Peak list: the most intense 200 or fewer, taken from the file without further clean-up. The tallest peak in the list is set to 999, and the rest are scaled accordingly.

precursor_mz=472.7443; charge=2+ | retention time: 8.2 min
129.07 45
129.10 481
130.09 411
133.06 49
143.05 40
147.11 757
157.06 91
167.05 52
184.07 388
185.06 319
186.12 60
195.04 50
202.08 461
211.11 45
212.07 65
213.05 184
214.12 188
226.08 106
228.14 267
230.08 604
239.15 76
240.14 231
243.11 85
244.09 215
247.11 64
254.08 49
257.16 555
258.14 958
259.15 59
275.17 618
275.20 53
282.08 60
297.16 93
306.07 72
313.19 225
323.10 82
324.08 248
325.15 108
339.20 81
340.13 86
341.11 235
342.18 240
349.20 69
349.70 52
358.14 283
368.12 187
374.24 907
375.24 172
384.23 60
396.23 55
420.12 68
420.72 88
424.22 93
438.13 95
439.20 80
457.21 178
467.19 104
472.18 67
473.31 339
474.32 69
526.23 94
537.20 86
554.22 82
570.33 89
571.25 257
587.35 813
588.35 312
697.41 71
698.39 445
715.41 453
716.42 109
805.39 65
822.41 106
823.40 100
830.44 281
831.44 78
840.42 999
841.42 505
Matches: {"NDQNVVQK": "very high, 99%"}
Chemical formula: C38H65N13O15
Error: +1.8 ppm
Explained intensity: 66%
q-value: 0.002
Measured neutral mass: 943.474 Da
Residues the ladder does not order: N4-V5
Identified fragments: y1 at 147.11, y2 at 275.17, y3 at 374.24, y5 at 587.35, y6 at 715.41, y7 at 830.44, b2 at 230.08, b3 at 358.14, b5 at 571.25, y1-H2O at 129.10, y1-NH3 at 130.09, y2-H2O at 257.16, y2-NH3 at 258.14, y5-NH3 at 570.33, y6-NH3 at 698.39, b2-H2O at 212.07, b2-NH3 at 213.05, b3-H2O at 340.13, b3-NH3 at 341.11, b5-NH3 at 554.22, a2 at 202.08, int. NV-CO at 186.12, int. NV at 214.12, int. VQ at 228.14, int. QN at 243.11, int. DQ at 244.09, int. NVV at 313.19, int. QNV at 342.18, int. DQNV at 457.21, y2-NH3 M+1 at 259.15, y3 M+1 at 375.24, y5 M+1 at 588.35, y6 M+1 at 716.42, y7 M+1 at 831.44

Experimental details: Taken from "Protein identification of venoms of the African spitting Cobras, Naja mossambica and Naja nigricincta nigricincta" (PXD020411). Species in the dataset: Naja mossambica and Naja nigricincta nigricincta. The sample: material: venom; extract: unstained SDS-PAGE, in-gel trypsin digestion; method: DDA re-run with precursor exclusion list. enzyme=trypsin.